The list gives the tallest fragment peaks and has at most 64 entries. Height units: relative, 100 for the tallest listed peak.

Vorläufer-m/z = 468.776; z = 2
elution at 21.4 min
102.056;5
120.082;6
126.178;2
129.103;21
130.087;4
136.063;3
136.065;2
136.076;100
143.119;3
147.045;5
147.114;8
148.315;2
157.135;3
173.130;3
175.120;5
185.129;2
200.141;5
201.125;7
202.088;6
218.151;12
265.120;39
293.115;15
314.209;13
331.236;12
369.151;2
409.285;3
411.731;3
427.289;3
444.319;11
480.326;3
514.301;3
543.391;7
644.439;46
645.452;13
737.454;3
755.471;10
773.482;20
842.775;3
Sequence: YETVLLAK, near certain
PTMs: none | Chemical formula: C44H73N9O13 | Calculated mass: 935.5328 Da | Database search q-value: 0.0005 | Taxon: Acididesulfobacillus acetoxydans | Precursor neutral mass: 935.537 Da | Residues the ladder does not order: none
Labelled peaks:
- 102.056: immonium E
- 129.103: y1-H2O
- 130.087: y1-NH3
- 136.076: immonium Y
- 147.114: y1
- 157.135: int. LA-CO
- 185.129: int. LA
- 200.141: y2-H2O
- 201.125: y2-NH3
- 218.151: y2
- 265.120: a2
- 293.115: b2
- 314.209: y3-NH3
- 331.236: y3
- 427.289: y4-NH3
- 444.319: y4
- 543.391: y5
- 644.439: y6
- 755.471: y7-H2O
- 773.482: y7

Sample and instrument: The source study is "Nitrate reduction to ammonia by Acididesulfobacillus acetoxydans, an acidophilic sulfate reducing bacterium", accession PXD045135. The origin of the sample is Acididesulfobacillus acetoxydans. Sample details: strain: DSM 29876; material: cells; medium: anoxic basal medium with glycerol and yeast extract; time: mid-exponential phase; treatment: sulfate as electron acceptor (20 mM sulfate). Peptides were produced with trypsin as the protease. MS instrument: Orbitrap Exploris 480 | fragmentation: HCD.